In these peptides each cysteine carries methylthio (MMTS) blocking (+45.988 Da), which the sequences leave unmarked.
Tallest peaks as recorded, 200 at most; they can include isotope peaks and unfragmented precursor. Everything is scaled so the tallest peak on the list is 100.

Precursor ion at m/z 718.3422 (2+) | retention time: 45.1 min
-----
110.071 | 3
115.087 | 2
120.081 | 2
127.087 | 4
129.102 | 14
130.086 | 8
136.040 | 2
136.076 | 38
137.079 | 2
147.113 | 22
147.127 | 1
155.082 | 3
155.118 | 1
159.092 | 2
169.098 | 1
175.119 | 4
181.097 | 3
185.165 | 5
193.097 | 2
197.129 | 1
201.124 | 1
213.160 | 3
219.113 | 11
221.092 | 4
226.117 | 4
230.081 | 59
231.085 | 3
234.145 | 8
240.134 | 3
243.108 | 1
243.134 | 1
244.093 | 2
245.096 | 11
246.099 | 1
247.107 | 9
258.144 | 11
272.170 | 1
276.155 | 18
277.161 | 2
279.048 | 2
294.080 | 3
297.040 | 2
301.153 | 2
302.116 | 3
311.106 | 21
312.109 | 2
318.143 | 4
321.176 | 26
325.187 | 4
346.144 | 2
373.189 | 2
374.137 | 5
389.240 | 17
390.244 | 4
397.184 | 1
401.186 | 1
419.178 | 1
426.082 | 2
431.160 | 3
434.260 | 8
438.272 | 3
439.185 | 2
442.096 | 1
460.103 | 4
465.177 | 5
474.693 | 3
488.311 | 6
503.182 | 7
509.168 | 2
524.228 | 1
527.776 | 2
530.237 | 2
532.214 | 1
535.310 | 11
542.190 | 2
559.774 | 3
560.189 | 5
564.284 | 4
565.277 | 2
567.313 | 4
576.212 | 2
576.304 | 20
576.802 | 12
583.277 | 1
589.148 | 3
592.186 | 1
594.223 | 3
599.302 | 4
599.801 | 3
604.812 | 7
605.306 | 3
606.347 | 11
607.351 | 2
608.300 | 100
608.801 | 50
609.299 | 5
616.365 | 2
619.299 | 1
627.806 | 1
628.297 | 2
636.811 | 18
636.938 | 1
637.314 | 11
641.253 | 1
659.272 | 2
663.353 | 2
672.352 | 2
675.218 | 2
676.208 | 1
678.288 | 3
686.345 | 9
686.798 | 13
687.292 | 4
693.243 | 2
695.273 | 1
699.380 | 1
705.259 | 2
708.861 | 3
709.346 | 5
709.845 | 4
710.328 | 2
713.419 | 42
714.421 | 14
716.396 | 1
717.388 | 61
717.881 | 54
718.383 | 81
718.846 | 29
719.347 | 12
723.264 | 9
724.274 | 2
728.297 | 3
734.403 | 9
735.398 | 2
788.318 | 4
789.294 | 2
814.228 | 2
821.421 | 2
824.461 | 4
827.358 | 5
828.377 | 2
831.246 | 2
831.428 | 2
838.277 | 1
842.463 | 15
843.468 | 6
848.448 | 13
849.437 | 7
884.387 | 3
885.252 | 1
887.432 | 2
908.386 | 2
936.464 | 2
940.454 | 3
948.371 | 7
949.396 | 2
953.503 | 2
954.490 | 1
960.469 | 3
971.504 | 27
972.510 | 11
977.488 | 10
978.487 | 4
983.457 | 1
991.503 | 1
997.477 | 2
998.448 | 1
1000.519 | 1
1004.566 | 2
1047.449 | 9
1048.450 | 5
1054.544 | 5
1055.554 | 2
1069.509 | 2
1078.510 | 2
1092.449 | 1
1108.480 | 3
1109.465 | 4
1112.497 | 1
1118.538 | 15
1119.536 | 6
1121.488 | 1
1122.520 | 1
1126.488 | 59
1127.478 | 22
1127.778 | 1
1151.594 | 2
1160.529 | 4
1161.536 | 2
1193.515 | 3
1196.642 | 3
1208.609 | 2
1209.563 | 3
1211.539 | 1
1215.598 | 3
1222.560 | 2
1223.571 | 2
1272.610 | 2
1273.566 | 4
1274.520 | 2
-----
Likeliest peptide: YGPM[Oxidation]EEPQVIEK
Assignment confidence: almost certain
Modified residues: oxidation on M4; Monoisotopic mass: 1434.6701 Da; Matched intensity: 46%; Source protein: Phospholipid hydroperoxide glutathione peroxidase (Gpx4, P36970); Position in protein: 180-191; Organism: Rattus norvegicus; Neutral mass: 1434.670 Da
Fragment ions: GP-CO internal at 127.09, y1-H2O at 129.10, y1-NH3 at 130.09, imm. Y at 136.08, imm. Y M+1 at 137.08, y1 at 147.11, GP internal at 155.08, VI-CO internal at 185.17, a2 at 193.10, VI internal at 213.16, b2 at 221.09, PQ internal at 226.12, IE internal at 243.13, PM[Oxidation] internal at 245.10, PM[Oxidation] internal M+1 at 246.10, y2-H2O at 258.14, y2 at 276.16, y2 M+1 at 277.16, GPM[Oxidation] internal at 302.12, b3 at 318.14, PQV internal at 325.19, PM[Oxidation]E internal at 374.14, y3 at 389.24, y3 M+1 at 390.24, GPM[Oxidation]E internal at 431.16, PQVI internal at 438.27, b4 at 465.18, y4 at 488.31, PM[Oxidation]EE internal at 503.18, y9-CH4SO²⁺ at 527.78, y9²⁺ at 559.77, PQVIE internal at 567.31, b5-H2O at 576.21, y10-CH4SO²⁺ at 576.30, y10-CH4SO²⁺ M+1 at 576.80, b5 at 594.22, y11-CH4SO²⁺ at 604.81, y10²⁺ at 608.30, y10²⁺ M+1 at 608.80, y10²⁺ M+2 at 609.30, y5 at 616.37, y11-H2O²⁺ at 627.81, y11-NH3²⁺ at 628.30, y11²⁺ at 636.81, y11²⁺ M+1 at 637.31, parent-CH4SO²⁺ at 686.35, a6 at 695.27, b6-H2O at 705.26, y6 at 713.42, y6 M+1 at 714.42, b6 at 723.26, PM[Oxidation]EEPQ internal at 728.30, y7 at 842.46, y7 M+1 at 843.47, b8 at 948.37, y8 at 971.50, y8 M+1 at 972.51, b9 at 1047.45, b9 M+1 at 1048.45, y9-CH4SO at 1054.54, y9-CH4SO M+1 at 1055.55, y9 at 1118.54, y9 M+1 at 1119.54, y10-CH4SO at 1151.59, b10 at 1160.53, b10 M+1 at 1161.54, y11-CH4SO at 1208.61, y10 at 1215.60, y11 at 1272.61

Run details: Source species: Rattus norvegicus. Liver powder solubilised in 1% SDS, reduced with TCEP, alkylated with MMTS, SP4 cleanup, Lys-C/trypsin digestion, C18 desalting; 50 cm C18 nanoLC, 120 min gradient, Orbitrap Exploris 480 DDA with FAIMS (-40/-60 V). Recorded for this sample: strain: BXH6 recombinant inbred; material: liver; genotype: Tuft1 nonsense mutant. Digested with trypsin. Note that the data were acquired on Orbitrap Exploris 480 with HCD fragmentation.